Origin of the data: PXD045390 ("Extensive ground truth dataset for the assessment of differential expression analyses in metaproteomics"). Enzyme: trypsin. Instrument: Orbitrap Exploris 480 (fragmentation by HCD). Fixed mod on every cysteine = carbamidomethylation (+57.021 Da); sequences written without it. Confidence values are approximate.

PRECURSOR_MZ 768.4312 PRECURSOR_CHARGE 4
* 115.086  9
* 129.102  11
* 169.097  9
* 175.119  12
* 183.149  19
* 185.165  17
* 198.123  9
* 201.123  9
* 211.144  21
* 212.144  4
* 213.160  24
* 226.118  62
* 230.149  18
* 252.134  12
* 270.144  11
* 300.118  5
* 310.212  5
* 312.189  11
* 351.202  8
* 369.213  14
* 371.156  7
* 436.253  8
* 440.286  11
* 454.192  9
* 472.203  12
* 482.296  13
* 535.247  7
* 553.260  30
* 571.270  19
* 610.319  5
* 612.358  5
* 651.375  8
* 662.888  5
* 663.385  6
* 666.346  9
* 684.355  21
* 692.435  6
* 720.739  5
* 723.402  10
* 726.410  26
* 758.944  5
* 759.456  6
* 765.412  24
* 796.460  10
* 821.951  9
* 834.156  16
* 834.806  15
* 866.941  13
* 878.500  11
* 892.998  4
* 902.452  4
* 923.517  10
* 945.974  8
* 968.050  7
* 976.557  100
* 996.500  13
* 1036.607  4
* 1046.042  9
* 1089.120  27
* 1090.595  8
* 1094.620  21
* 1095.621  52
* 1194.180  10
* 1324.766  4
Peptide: SDPATVIPLPQPVLLPVESSAERFPVRR
Estimated confidence: probable
Other possibilities: none
Mods: none; Chemical formula: C139H228N38O40; Calculated monoisotopic mass: 3069.6975 Da; Share of listed intensity explained: 67%; Cleavages seen: 11 of 27; Observed mass: 3069.696 Da
Interpreted peaks: internal PA 169.097, y1+ 175.119, internal IP-CO 183.149, internal VI-CO 185.165, internal PQ-CO 198.123, internal TV 201.123, internal IP 211.144, internal VI 213.160, internal PQ 226.118, internal PAT-H2O 252.134, internal PAT 270.144, b3+ 300.118, internal VIP 310.212, internal PATV 369.213, b4+ 371.156, internal PLPQ 436.253, b5-H2O+ 454.192, b5+ 472.203, internal PATVI 482.296, b6-H2O+ 553.260, b6+ 571.270, y17+++ 651.375, b7-H2O+ 666.346, b7+ 684.355, y19+++ 726.410, y13++ 765.412, y21+++ 796.460, y14++ 821.951, y22+++ 834.156, y15++ 878.500, y17-NH3++ 968.050, y17++ 976.557, y19++ 1089.120, y21++ 1194.180